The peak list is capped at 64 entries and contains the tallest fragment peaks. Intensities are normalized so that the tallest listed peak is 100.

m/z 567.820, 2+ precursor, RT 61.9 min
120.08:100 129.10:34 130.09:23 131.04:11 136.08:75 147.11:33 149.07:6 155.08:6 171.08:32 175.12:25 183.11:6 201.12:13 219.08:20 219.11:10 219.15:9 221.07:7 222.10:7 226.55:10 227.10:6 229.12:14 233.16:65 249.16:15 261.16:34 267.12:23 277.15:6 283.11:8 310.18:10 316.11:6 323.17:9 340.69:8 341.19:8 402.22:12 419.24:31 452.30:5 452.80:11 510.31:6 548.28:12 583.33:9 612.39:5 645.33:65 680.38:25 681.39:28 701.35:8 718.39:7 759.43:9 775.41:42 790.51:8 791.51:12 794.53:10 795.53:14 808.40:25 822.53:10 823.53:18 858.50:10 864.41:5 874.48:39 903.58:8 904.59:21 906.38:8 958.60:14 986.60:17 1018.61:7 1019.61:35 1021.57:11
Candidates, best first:
#1 IFVGGLC[+57.0215]QIK (0.50)
#2 IFVGGLC[+57.0215]QLK (0.50)
Annotation, taking the likeliest candidate: y(1) at 147.11 | y(4) at 548.28 | y(6) at 718.39 | y(7) at 775.41 | y(8) at 874.48 | b(2) at 261.16 | y(1)-H2O at 129.10 | y(1)-NH3 at 130.09 | a(2) at 233.16 | imm F at 120.08

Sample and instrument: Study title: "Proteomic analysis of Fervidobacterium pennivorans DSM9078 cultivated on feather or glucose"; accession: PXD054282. Biological source: Fervidobacterium pennivorans DSM 9078. Proteins were digested with trypsin. Mass spectrometer used: Orbitrap Exploris 480.